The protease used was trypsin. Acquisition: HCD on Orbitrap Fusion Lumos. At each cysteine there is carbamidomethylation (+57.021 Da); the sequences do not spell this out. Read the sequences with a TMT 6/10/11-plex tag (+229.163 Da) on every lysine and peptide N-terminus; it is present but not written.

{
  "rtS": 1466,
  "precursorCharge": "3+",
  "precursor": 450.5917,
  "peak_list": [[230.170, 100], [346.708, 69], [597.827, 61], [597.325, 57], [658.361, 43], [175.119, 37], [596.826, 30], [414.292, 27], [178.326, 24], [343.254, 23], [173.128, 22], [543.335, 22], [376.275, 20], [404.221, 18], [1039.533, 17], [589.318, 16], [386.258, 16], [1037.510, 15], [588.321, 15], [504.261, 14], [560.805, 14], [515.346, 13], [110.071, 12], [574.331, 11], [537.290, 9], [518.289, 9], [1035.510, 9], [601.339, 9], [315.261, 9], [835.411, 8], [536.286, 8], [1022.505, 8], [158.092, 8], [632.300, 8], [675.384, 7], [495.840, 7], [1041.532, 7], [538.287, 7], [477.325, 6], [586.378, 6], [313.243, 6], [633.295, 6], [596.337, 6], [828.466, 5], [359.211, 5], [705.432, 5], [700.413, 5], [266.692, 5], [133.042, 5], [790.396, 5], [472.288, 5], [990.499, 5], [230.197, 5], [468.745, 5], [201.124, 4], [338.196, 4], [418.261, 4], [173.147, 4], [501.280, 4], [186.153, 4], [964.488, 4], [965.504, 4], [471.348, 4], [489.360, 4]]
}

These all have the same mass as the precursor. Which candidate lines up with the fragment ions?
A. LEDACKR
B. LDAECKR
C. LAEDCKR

C, LAEDCKR. Matches (b and y ions) = 8 for A, 7 for B and 10 for C.

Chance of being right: 0.99
Fragment ions:
175.119,y1 +R
266.692,y2^2+ +K
346.708,y3^2+ +C
404.221,y4^2+ +D
468.745,y5^2+ +E
504.261,y6^2+ +A
343.254,b1 +L
414.292,b2 +A
543.335,b3 +E
658.361,b4 +D
158.092,y1-17
675.384,y3-17
338.196,y3-17^2+
315.261,a1
133.042,imm. C(cam)
230.170,tag ion